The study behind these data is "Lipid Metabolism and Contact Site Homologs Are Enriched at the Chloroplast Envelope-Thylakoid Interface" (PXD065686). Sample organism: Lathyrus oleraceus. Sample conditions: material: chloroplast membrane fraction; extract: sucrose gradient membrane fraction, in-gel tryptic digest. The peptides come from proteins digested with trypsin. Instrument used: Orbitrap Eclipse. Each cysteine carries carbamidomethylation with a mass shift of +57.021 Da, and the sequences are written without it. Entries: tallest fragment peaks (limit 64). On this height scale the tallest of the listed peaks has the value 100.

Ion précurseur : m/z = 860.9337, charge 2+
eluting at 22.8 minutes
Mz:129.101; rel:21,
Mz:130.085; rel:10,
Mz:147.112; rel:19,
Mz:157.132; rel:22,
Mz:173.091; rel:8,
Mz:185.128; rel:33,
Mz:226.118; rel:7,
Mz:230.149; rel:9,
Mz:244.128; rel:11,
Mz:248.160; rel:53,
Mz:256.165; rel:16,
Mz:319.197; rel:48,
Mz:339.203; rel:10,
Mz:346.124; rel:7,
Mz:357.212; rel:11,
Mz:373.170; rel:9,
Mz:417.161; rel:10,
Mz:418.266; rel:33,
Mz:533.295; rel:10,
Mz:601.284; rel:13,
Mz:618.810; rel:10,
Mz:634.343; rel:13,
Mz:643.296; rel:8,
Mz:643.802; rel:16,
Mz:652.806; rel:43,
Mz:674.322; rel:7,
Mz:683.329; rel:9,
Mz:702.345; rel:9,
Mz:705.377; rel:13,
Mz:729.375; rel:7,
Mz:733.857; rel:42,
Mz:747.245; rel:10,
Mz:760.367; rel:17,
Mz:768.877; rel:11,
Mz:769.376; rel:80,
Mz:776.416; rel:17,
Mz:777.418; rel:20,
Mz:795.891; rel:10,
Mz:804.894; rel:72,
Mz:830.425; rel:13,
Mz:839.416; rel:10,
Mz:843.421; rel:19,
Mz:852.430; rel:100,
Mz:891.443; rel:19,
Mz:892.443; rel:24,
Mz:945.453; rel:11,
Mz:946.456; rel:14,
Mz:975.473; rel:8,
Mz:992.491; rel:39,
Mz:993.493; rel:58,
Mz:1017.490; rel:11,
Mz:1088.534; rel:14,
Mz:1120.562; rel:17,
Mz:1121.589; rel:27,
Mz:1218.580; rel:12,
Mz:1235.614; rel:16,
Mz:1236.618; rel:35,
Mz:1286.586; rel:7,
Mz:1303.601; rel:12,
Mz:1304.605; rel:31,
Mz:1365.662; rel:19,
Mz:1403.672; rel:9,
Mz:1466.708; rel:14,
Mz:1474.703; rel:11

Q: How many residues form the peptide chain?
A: It contains 17 residues.

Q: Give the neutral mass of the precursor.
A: That works out to 1719.853 Da: (m/z − 1.00728) × 2.

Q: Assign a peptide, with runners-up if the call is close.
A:
  IAATEDKTDAATDVATK, 99%

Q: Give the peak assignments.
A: 852.43 precursor-NH3++, 248.16 y2, 319.20 y3, 992.49 y10, 185.13 b2, 418.27 y4, 157.13 a2, 129.10 y1-H2O, 891.44 y9, 147.11 y1, 776.42 y8, 760.37 y15-NH3++, 256.17 b3, 1235.61 y12, 705.38 y7, 601.28 b6, 830.43 b8, 634.34 y6, 1218.58 y12-NH3, 1303.60 b13, 357.21 b4, 768.88 y15++, 945.45 b9, 244.13 internal-DK, 130.09 y1-NH3, 339.20 b4-H2O, 417.16 internal-ATED, 533.30 y5, 230.15 y2-H2O, 373.17 internal-EDK, 975.47 y10-NH3, 173.09 internal-AT, 643.30 b13-H2O++, 1286.59 b13-NH3, 346.12 internal-TED, 674.32 y13-NH3++, 729.38 b7

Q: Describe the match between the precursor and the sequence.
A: That is an error of +0.1 ppm, since the calculated m/z is 860.9336.